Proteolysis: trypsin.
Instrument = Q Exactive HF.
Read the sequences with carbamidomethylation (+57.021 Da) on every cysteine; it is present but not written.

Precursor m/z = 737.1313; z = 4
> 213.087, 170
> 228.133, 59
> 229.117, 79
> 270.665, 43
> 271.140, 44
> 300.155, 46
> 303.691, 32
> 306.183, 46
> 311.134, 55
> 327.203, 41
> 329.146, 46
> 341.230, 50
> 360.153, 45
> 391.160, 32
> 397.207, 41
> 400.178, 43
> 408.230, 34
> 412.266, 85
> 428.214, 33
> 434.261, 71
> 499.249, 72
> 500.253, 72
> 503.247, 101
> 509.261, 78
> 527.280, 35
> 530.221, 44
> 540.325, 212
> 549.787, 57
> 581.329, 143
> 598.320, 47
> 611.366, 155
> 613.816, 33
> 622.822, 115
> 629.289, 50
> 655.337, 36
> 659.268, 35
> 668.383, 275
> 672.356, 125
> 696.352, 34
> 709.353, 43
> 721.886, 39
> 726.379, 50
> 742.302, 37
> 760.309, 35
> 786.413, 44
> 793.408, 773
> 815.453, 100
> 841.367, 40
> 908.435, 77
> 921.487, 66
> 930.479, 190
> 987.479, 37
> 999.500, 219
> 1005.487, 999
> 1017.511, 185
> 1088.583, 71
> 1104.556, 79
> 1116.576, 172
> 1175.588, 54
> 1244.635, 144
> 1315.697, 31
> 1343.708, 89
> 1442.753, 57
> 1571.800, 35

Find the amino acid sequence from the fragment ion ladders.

Precursor m/z = 737.1313, charge = 4+, neutral mass = 2944.496 Da.

Reading from the C-terminal end, the y series starts at water plus a proton (19.018):
y 434.261: +415.243 = an unassigned stretch
y 581.329: +147.068 = F
y 696.352: +115.023 = D
y 793.408: +97.056 = P
y 908.435: +115.027 = D
y 1005.487: +97.052 = P
y 1104.556: +99.069 = V
y 1175.588: +71.032 = A
Spacing between the final y ion and MH+: 1769.92 = an unassigned stretch

For the b series, read from the N-terminus and start from a proton (1.007):
b 341.230: +340.223 = an unassigned stretch
b 412.266: +71.036 = A
b 540.325: +128.059 = Q
b 611.366: +71.041 = A
b 668.383: +57.017 = G
b 815.453: +147.070 = F
b 930.479: +115.026 = D
b 1017.511: +87.032 = S
b 1116.576: +99.065 = V
b 1244.635: +128.059 = Q
b 1343.708: +99.073 = V

Given the precursor mass, the b ion at 1343.708 and the y ion at 1175.588 break bonds that are 427.21 apart: an unassigned stretch

These singly charged ions give only part of the sequence: {340.223}AQAGFDSVQV{427.21}AVPDPDF{415.243}.

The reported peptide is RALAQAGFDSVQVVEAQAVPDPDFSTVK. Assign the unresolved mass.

The gap of 340.223 is RAL, calculated 340.222.
The gap of 427.21 is VEAQ, calculated 427.207.
The gap of 415.243 is STVK, calculated 415.243.
Calculated mass 2944.493 Da; observed 2944.496 Da.

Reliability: high, 99%
Peak identities:
internal PD 213.09
internal VQ 228.13
internal VE 229.12
b5^2 270.67
internal AQA 271.14
internal VEA 300.16
b6^2 306.18
internal EAQ-H2O 311.13
internal VQV 327.20
internal EAQ 329.15
b3 341.23
internal PDF 360.15
internal AGFD 391.16
y7^2 397.21
b8^2 408.23
b4 412.27
internal VEAQ 428.21
y4 434.26
b10-H2O^2 500.25
y9^2 503.25
b10^2 509.26
b5 540.33
b11-H2O^2 549.79
y5 581.33
b6 611.37
b12-H2O^2 613.82
b12^2 622.82
internal PDPDFS 659.27
b7 668.38
b13^2 672.36
y6 696.35
b14^2 721.89
b15^2 786.41
y7 793.41
b8 815.45
y8 908.44
b18^2 921.49
b9 930.48
y9-H2O 987.48
b10-H2O 999.50
y9 1005.49
b10 1017.51
a11 1088.58
y10 1104.56
b11 1116.58
y11 1175.59
b12 1244.64
b13 1343.71